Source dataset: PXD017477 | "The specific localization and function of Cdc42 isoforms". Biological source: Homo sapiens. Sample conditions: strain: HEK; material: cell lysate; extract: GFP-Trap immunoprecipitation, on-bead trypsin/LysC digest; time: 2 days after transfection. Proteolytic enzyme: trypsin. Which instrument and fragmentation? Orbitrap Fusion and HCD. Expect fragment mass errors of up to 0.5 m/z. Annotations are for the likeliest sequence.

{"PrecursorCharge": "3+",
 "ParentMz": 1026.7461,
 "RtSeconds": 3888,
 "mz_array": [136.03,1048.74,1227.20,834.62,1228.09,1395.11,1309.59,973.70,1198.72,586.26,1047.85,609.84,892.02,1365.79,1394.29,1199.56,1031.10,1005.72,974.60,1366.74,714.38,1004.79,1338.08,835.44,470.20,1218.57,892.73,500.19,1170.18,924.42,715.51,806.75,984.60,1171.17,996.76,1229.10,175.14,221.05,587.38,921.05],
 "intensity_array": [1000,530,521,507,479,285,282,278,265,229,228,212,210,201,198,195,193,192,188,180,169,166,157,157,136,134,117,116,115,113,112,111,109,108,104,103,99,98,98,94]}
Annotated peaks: 175.14 -> y1 +R, 1218.57 -> y11, 609.84 -> y11++, 834.62 -> y15++, 973.70 -> y17++ +YN[Deamidated], 1031.10 -> y18++ +D, 1170.18 -> y20++ +YD, 1198.72 -> y21++ +G, 1227.20 -> y22++ +G, 1365.79 -> y25++ +GGY, 1394.29 -> y26++ +G, 924.42 -> y8-NH3, 892.02 -> y16++ or y24+++, 136.03 -> imm(Y)
Sequences that fit:
1. GAYGGGYGGYDDYN[Deamidated]GYNDGYGFGSDRFGR - 0.80
2. GAYGGGYGGYDDYNGYN[Deamidated]DGYGFGSDRFGR - 0.05
Source protein: Heterogeneous nuclear ribonucleoprotein H (HNRNPH1, P31943)
Location: 234-262
Species: Homo sapiens